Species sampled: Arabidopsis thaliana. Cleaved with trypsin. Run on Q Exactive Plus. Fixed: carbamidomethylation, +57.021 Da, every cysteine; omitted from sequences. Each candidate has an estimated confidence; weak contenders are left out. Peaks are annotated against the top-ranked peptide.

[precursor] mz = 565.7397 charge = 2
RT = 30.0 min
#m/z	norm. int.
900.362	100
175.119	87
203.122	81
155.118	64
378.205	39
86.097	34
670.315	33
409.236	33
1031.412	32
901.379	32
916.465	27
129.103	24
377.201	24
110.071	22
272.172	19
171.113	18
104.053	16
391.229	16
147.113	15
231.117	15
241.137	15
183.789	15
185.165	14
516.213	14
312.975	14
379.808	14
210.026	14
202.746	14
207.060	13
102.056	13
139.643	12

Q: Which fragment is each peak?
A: imm(M) at 104.053 | imm(H) at 110.071 | y1 at 175.119 | a2 at 203.122 | b2 at 231.117 | y3 at 409.236 | y8++ at 516.213 | y5 at 670.315 | y7 at 900.362 | y8 at 1031.412

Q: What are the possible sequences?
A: VMDDTCPHR
Assignment confidence: 0.99

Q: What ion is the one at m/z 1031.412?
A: The signal at m/z 1031.412 is annotated y8: the last 8 residues (MDDTCPHR), charge 1+.